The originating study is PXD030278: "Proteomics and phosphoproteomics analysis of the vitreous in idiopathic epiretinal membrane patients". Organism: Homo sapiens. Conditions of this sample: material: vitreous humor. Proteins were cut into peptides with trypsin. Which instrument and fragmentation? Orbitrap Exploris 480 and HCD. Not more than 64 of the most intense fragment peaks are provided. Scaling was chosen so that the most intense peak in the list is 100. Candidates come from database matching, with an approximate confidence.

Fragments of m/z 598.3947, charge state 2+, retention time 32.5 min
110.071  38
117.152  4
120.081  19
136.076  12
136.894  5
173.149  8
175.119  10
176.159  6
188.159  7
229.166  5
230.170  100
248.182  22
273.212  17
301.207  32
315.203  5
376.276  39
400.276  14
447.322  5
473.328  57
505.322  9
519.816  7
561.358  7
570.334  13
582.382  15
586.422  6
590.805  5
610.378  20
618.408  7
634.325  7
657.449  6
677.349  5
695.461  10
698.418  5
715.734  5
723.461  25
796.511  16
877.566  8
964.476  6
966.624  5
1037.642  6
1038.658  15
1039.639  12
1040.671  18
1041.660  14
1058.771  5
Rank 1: [+229.1629]-AVE[-18.0106]VLPK[+229.1629] (confidence 0.90)
Molecular formula: C51[13C]8H100N10[15N]2O13; Backbone bonds with an ion: 5 of 6; Taxon: Homo sapiens; Residues whose order the peaks leave open: E3-V4
Ions assigned: 230.17 (intact tag) | 273.21 (a1) | 301.21 (b1) | 376.28 (y1) | 400.28 (b2) | 473.33 (y2) | 582.38 (a4) | 610.38 (b4) | 695.46 (a5) | 723.46 (b5) | 796.51 (y5) | 877.57 (y6-H2O)